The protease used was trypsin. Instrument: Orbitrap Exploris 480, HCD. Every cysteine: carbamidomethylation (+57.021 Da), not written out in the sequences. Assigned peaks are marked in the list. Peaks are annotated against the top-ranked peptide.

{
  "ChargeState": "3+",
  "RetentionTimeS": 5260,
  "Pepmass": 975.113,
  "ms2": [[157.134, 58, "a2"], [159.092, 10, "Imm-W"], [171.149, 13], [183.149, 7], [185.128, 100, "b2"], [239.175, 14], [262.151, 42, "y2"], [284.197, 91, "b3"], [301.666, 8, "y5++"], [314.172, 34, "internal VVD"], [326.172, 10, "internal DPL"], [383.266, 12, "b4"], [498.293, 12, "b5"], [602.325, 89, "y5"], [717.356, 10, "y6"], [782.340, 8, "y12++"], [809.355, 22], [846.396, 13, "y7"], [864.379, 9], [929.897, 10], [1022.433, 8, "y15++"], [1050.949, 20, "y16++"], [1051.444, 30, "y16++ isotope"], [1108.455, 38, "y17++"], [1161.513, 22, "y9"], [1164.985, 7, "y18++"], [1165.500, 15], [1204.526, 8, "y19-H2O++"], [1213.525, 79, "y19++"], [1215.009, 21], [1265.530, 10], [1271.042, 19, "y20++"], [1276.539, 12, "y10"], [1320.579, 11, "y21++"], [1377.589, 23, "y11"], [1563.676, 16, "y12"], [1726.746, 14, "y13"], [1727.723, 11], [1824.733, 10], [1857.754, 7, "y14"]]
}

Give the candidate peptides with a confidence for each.
1. AIVVDPLN[Deamidated]GWMYWTDWEEDPKDSR (very likely)

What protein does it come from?
Prolow-density lipoprotein receptor-related protein 1 (Lrp1, Q91ZX7), residues 653 to 676.

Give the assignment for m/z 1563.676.
The peak at m/z 1563.676 is y12: the last 12 residues (WTDWEEDPKDSR), charge 1+.

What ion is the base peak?
The ion observed at m/z 185.128 is b2. It represents the first 2 residues (AI), charge 1+.

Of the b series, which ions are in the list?
b2, b3, b4 and b5.